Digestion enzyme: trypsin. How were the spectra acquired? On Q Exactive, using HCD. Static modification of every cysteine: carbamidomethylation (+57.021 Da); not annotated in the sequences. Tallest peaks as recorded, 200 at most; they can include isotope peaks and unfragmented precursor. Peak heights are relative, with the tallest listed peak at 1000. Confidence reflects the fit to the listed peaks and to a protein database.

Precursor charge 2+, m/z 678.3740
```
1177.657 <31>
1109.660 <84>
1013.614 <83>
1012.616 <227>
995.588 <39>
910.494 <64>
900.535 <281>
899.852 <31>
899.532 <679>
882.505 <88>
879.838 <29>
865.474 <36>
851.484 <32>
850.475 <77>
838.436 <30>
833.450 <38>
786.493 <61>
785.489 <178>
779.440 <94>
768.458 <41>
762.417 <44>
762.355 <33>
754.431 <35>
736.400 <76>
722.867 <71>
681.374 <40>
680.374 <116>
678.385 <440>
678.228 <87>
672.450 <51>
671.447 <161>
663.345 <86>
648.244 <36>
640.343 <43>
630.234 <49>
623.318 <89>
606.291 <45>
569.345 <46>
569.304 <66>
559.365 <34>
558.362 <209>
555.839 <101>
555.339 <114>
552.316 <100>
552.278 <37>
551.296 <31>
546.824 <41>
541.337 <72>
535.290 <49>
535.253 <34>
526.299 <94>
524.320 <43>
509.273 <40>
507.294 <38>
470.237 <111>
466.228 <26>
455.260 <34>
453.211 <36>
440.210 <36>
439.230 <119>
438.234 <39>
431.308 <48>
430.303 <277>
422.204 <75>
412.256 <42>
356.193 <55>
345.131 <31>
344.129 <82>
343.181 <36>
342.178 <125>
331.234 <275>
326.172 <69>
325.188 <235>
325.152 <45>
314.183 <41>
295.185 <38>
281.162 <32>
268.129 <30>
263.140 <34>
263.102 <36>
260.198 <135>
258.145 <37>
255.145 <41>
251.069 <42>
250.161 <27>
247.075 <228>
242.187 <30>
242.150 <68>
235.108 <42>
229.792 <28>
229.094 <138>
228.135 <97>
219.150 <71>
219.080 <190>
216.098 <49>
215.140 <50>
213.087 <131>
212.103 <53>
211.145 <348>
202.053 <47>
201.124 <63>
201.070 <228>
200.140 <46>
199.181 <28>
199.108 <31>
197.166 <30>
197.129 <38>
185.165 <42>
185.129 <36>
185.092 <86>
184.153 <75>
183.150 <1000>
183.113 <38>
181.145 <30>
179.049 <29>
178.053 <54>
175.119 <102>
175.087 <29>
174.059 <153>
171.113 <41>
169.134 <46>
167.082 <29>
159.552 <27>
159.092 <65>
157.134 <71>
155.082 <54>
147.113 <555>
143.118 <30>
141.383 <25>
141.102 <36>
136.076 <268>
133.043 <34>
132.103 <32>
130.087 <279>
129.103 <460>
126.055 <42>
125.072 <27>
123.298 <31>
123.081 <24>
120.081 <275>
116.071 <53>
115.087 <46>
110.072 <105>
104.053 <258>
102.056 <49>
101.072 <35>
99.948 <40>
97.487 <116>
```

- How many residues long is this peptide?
  12 residues long.

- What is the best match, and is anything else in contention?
  MDPLNNLQVAIK (very high, 99%)

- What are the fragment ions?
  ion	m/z
Imm-Q	101.072
Imm-M	104.053
y1-H2O	129.103
y1-NH3	130.087
y1	147.113
a2	219.080
y2-H2O	242.187
b2	247.075
y2	260.198
internal PLN	325.188
internal DPL	326.172
y3	331.234
internal LNN	342.178
internal LNN isotope	343.181
b3	344.129
b3 isotope	345.131
internal NLQ	356.193
internal LQVA	412.256
y4	430.303
y4 isotope	431.308
internal PLNN	439.230
internal LNNL	455.260
internal NNLQ	470.237
y5-NH3	541.337
y10-NH3^2+	546.824
internal PLNNL	552.316
y10^2+	555.339
y10^2+ isotope	555.839
y5	558.362
y5 isotope	559.365
y6	671.447
y6 isotope	672.450
internal PLNNLQ	680.374
internal PLNNLQ isotope	681.374
y7-NH3	768.458
y7	785.489
y7 isotope	786.493
y8-NH3	882.505
y8	899.532
y8 isotope	900.535
y9-NH3	995.588
y9	1012.616
y9 isotope	1013.614
y10	1109.660

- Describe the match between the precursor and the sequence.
  The error is +4.1 ppm, given a calculated m/z of 678.3712.

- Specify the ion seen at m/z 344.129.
  The signal at m/z 344.129 is annotated b3: the first 3 residues (MDP), charge 1+.